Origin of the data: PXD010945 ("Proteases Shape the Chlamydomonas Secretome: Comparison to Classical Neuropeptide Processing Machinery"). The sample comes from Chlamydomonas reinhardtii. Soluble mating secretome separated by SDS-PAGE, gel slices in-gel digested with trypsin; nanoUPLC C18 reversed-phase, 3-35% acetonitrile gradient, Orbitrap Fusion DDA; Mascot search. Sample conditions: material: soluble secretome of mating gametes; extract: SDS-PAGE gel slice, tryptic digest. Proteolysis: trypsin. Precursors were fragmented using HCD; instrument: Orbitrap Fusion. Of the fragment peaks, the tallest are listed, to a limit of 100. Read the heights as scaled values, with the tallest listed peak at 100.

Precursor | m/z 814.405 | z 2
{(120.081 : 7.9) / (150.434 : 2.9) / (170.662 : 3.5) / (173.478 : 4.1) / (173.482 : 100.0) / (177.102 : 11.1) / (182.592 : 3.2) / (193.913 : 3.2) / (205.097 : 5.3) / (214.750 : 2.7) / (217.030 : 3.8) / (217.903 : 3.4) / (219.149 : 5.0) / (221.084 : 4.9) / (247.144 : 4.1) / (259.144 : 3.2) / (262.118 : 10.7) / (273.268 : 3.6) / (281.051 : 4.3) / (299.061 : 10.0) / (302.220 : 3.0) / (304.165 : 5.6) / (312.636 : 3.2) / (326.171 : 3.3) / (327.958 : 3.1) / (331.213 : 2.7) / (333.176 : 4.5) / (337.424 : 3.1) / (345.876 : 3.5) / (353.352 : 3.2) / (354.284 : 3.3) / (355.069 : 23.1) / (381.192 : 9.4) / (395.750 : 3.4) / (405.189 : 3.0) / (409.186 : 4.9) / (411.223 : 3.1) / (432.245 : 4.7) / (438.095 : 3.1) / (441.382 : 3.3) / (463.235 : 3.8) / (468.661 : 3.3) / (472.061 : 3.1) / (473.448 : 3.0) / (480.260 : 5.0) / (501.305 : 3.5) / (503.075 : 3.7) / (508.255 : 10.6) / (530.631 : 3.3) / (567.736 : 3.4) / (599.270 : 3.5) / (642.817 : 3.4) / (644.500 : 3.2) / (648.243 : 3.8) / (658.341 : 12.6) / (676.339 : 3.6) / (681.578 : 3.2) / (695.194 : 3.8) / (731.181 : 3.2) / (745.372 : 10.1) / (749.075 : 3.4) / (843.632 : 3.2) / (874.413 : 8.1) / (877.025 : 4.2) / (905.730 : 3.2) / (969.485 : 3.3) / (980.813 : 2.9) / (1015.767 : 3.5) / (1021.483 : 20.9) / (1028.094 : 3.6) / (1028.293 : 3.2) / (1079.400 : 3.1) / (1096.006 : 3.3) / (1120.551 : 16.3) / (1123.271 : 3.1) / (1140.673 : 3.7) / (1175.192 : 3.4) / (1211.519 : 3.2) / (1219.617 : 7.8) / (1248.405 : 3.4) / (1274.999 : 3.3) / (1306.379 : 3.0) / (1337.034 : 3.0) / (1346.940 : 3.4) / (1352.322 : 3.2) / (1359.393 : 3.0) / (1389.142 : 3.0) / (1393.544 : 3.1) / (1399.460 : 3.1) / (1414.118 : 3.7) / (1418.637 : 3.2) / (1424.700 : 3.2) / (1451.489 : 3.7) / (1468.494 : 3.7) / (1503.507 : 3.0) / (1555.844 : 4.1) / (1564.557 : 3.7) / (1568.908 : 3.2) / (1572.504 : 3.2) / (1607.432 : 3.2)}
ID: GFGFVVFESPEVADK
Reliability: 99%
Modified residues: none; Theoretical neutral mass: 1626.7930 Da; Intensity explained: 28%; Cleavages seen: 10 of 14; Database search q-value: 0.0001; From protein: RRM domain-containing protein (CHLRE_07g330300v5, A0A2K3DJU4); Protein positions: 55-69; Protein's organism: Chlamydomonas reinhardtii
What each peak is: 120.081 = imm F, 177.102 = a2, 205.097 = b2, 262.118 = b3, 304.165 = int(GFV), 326.171 = int(PEV), 333.176 = y3, 381.192 = a4, 409.186 = b4, 432.245 = y4, 480.260 = a5, 508.255 = b5, 658.341 = y6, 745.372 = y7, 874.413 = y8, 1021.483 = y9, 1120.551 = y10, 1219.617 = y11